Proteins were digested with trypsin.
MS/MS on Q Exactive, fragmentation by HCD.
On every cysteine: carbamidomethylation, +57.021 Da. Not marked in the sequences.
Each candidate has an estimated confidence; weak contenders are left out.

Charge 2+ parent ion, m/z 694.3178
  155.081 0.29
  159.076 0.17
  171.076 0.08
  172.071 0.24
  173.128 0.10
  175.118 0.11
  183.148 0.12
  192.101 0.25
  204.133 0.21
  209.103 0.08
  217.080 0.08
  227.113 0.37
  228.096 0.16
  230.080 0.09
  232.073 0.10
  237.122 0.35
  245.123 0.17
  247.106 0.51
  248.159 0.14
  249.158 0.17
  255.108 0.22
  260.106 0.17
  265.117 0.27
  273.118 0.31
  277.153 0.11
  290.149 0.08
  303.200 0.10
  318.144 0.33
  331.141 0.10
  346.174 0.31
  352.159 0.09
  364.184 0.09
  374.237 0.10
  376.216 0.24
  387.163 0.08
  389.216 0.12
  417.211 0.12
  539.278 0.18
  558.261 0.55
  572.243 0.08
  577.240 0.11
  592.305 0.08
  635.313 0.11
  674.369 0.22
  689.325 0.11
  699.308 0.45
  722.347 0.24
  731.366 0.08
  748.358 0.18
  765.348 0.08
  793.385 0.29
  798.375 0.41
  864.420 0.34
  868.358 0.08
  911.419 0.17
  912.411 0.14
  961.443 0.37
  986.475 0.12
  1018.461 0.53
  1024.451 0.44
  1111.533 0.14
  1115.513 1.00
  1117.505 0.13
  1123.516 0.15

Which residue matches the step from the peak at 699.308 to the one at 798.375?
It works out to 99.067, which fits valine (V) (residue mass 99.068).

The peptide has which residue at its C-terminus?
Lysine, i.e. K.

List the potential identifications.
GGGTPGYVCYGATK (confident, 99%)

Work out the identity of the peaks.
172.071 = b3, 245.123 = a4, 248.159 = y2, 255.108 = b4-H2O, 273.118 = b4, 318.144 = int PGY, 352.159 = b5-H2O, 376.216 = y4, 417.211 = int PGYV, 539.278 = y5, 558.261 = y10²⁺, 572.243 = b7-H2O, 577.240 = int PGYVC, 689.325 = b8, 699.308 = y6, 798.375 = y7, 961.443 = y8, 1018.461 = y9, 1115.513 = y10

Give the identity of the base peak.
The ion at m/z 1115.513 is y10, corresponding to the last 10 residues (PGYVCYGATK), charge 1+.